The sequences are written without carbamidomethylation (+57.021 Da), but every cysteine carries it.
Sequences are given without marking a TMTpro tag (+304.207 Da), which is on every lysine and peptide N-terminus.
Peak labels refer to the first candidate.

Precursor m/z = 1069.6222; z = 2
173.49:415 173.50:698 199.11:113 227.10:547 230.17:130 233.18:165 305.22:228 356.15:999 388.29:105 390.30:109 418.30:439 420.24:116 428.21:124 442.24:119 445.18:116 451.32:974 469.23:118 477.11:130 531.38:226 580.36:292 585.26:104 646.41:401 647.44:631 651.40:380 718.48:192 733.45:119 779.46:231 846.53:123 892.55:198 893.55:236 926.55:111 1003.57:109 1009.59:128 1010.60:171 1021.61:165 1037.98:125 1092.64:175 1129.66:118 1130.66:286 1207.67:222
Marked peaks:
  451.32 y1
  647.44 y3
  418.30 b1
  646.41 b3
  305.22 intact tag
  531.38 b2
  718.48 y4
  1009.59 b6
  846.53 b5
  733.45 b4
  1129.66 y8
  390.30 a1
Call: LIN[+0.9840]SLYPEGQAPVK (firm)
Monoisotopic mass: 2137.2280 Da | Precursor mass error: +0.9 ppm | Bonds covered: 9 of 13 | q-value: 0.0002 | Order not shown by the fragments: P7-Q10, P12-V13

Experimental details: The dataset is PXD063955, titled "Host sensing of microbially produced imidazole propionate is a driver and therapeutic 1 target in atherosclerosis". The sample material stems from Mus musculus. The protease here was trypsin. Acquisition: HCD on Orbitrap Fusion.